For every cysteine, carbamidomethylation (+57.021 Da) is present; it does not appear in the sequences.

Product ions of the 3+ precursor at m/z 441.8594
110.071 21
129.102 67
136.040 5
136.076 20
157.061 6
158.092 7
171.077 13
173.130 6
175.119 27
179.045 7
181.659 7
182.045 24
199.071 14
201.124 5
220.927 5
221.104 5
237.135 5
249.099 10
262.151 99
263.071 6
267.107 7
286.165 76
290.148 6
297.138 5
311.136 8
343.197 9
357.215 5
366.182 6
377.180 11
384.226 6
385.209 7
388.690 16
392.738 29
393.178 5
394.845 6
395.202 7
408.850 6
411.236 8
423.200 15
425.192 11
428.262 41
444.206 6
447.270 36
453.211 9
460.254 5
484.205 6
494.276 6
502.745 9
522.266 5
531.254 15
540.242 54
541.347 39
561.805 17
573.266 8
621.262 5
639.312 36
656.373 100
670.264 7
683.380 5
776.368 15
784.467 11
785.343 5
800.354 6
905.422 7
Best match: DM[Oxidation]GVEHVYDSR
Confidence: 0.99
Other candidates: none
Modified residues: oxidation on M2
Error: +0.2 ppm
Matched intensity: 38%
Peak labels: 110.07 (imm. H), 136.08 (imm. Y), 158.09 (y1-NH3), 175.12 (y1), 199.07 (b2-CH4SO), 262.15 (y2), 263.07 (b2), 377.18 (y3), 388.69 (y6++), 423.20 (int(GVEH)), 444.21 (y7-H2O++), 453.21 (y7++), 484.21 (b5-CH4SO), 502.75 (y8++), 531.25 (y9++), 540.24 (y4), 621.26 (b6-CH4SO), 639.31 (y5), 776.37 (y6), 905.42 (y7)
Apparently also in the isolation window: VKDLPGVR (2+, m/z 442.27): 343.20 (b3), 428.26 (y4), 541.35 (y5), 656.37 (y6), 784.47 (y7)

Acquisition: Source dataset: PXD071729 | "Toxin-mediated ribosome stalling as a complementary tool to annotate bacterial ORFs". Organism of origin: Mycobacterium tuberculosis H37Rv. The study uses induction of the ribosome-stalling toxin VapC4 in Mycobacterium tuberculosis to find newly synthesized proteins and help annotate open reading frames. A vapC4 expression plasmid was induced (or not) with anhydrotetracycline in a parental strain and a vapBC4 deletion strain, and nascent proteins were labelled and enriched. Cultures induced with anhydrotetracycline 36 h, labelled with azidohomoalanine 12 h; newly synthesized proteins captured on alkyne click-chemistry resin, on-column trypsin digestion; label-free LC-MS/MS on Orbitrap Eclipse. The proteins underwent trypsin digestion. Instrument | Orbitrap Eclipse.